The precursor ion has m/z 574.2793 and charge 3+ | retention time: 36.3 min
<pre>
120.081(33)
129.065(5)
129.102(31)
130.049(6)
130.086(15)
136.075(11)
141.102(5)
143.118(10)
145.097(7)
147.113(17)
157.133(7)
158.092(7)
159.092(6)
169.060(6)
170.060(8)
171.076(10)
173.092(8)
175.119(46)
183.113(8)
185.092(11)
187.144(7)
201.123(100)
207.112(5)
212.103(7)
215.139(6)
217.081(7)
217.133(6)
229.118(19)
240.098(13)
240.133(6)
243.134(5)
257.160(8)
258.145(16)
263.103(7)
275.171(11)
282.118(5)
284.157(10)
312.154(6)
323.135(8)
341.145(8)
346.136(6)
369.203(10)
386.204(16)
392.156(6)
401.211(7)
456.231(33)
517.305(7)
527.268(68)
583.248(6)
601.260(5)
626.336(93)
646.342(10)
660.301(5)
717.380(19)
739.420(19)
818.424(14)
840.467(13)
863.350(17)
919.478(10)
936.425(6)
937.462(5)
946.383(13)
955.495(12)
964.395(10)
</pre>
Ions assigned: {"120.081": "immonium F", "129.065": "internal-GA", "145.097": "internal-AT-CO", "158.092": "a2", "169.060": "b2-NH3", "173.092": "internal-AT", "175.119": "y1", "187.144": "internal-TI-CO", "215.139": "internal-TI", "217.081": "internal-DT", "240.098": "b3-NH3", "240.133": "internal-VAS-H2O", "258.145": "internal-VAS", "263.103": "internal-FD", "282.118": "internal-SGH", "341.145": "b4-NH3", "369.203": "y3", "456.231": "y4", "527.268": "y5", "601.260": "b7-H2O", "626.336": "y6", "739.420": "y7", "840.467": "y8", "863.350": "b9-H2O", "955.495": "y9", "964.395": "b10-H2O"}
First choice: QGATSSSFDTIVASGHR [secure, 99%]
PTMs: none
Monoisotopic mass: 1719.8176 Da
Matched intensity: 50%
Bond coverage: 8 of 16
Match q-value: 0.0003
Measured neutral mass: 1719.816 Da
Order not shown by the fragments: Q1-F8, G15-H16

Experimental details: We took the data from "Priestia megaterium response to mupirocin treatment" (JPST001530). Source organism: Priestia megaterium NBRC 15308 = ATCC 14581. Sample conditions: strain: NBRC 15308 (ATCC 14581). Digestion enzyme: trypsin. The instrument in this experiment was Q Exactive.